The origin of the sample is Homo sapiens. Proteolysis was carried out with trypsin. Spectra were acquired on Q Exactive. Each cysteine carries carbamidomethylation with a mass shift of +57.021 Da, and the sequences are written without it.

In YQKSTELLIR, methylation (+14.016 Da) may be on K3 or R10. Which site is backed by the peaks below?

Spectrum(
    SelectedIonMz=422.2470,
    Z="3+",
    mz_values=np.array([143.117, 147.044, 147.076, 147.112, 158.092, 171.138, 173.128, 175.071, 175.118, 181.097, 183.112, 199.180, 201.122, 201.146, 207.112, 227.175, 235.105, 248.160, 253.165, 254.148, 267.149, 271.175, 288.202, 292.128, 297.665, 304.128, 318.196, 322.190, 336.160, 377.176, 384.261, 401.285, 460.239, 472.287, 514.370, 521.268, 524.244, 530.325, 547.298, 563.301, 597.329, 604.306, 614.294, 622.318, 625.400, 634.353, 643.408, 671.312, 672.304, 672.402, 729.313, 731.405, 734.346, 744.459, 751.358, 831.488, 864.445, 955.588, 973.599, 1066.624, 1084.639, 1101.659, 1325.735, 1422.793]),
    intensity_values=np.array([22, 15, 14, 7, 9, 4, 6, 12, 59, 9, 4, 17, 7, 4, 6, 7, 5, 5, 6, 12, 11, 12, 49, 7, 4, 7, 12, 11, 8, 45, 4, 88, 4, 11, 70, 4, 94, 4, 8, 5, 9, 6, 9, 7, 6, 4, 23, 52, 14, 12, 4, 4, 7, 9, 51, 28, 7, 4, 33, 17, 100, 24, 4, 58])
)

K3 fits y1+ at 175.118, y3+ at 401.285 and y4+ at 514.370; the alternative, R10, fails to. So it is K3: YQK(+14.02)STELLIR.

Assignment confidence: 90%
Fragment annotation:
  175.118 y1+
  288.202 y2+
  401.285 y3+
  201.146 y3++
  514.370 y4+
  643.408 y5+
  744.459 y6+
  831.488 y7+
  973.599 y8+
  1101.659 y9+
  292.128 b2+
  521.268 b4+
  622.318 b5+
  751.358 b6+
  864.445 b7+
  158.092 y1-NH3+
  271.175 y2-NH3+
  384.261 y3-NH3+
  625.400 y5-H2O+
  955.588 y8-H2O+
  1084.639 y9-NH3+
  604.306 b5-H2O+
  199.180 int LL-CO
  227.175 int LL
  460.239 int K(+14.02)STE